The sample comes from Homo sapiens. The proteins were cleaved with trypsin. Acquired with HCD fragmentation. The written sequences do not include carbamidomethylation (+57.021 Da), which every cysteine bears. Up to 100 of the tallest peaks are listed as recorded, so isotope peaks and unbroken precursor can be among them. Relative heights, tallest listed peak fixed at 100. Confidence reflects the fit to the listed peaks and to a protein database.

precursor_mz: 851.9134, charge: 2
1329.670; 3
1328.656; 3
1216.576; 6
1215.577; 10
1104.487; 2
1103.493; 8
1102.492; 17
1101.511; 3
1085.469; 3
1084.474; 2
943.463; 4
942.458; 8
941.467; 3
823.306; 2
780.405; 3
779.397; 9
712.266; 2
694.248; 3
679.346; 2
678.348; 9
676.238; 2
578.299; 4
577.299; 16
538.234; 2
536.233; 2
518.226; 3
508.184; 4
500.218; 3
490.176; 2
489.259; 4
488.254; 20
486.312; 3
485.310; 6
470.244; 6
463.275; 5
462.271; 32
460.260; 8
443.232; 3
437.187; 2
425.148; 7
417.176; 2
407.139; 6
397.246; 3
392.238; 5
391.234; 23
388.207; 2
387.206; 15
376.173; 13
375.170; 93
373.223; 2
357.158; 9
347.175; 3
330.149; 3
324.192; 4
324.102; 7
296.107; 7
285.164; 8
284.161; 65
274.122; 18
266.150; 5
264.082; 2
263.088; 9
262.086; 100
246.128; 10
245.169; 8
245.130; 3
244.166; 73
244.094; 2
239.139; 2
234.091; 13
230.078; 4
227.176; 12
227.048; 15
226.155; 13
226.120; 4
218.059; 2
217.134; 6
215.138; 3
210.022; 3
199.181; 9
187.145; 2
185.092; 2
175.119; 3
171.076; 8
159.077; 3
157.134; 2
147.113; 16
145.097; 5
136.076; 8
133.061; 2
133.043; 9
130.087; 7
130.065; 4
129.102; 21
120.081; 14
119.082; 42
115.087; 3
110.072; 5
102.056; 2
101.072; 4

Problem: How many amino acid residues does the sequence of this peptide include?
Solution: Its length is 14 residues.

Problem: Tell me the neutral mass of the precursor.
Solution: Multiplying (m/z − 1.00728) by 2 gives a neutral mass of 1701.812 Da.

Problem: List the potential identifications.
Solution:
#1 TCLLICYTTN(deam)AFPK (99%)

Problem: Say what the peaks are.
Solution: 147.113 [y1 +K] | 244.166 [y2 +P] | 391.234 [y3 +F] | 462.271 [y4 +A] | 577.299 [y5 +N(deam)] | 678.348 [y6 +T] | 779.397 [y7 +T] | 942.458 [y8 +Y] | 1102.492 [y9 +C] | 1215.577 [y10 +I] | 1328.656 [y11 +L] | 262.086 [b2 +TC] | 375.170 [b3 +L] | 488.254 [b4 +L] | 129.102 [y1-H2O] | 130.087 [y1-NH3] | 226.155 [y2-H2O] | 373.223 [y3-H2O] | 1084.474 [y9-H2O] | 1085.469 [y9-NH3] | 357.158 [b3-H2O] | 470.244 [b4-H2O] | 234.091 [a2] | 347.175 [a3] | 460.260 [a4] | 199.181 [int LL-CO] | 217.134 [int FP-CO] | 227.176 [int LL] | 245.130 [int FP] | 246.128 [int CL-CO] | 274.122 [int CL] | 296.107 [int CY-CO] | 324.102 [int CY] | 387.206 [int CLL] | 407.139 [int CYT-H2O] | 425.148 [int CYT] | 437.187 [int ICY] | 538.234 [int ICYT] | 120.081 [imm. F] | 133.043 [imm. C(cam)] | 136.076 [imm. Y] | 245.169 [y2 13C] | 263.088 [b2 13C] | 376.173 [b3 13C] | 388.207 [int CLL 13C] | 392.238 [y3 13C] | 463.275 [y4 13C] | 489.259 [b4 13C] | 578.299 [y5 13C] | 679.346 [y6 13C] | 780.405 [y7 13C] | 943.463 [y8 13C] | 1103.493 [y9 13C] | 1104.487 [y9 13C2] | 1216.576 [y10 13C] | 1329.670 [y11 13C]

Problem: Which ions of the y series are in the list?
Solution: y1, y2, y3, y4, y5, y6, y7, y8, y9, y10 and y11.

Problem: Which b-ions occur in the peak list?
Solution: b2, b3 and b4.

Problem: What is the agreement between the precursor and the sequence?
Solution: Against the calculated m/z of 851.9126, the error is +1.0 ppm.

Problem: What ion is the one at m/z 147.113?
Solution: The ion y1 gives the peak at m/z 147.113; it corresponds to the last residue (K), charge 1+.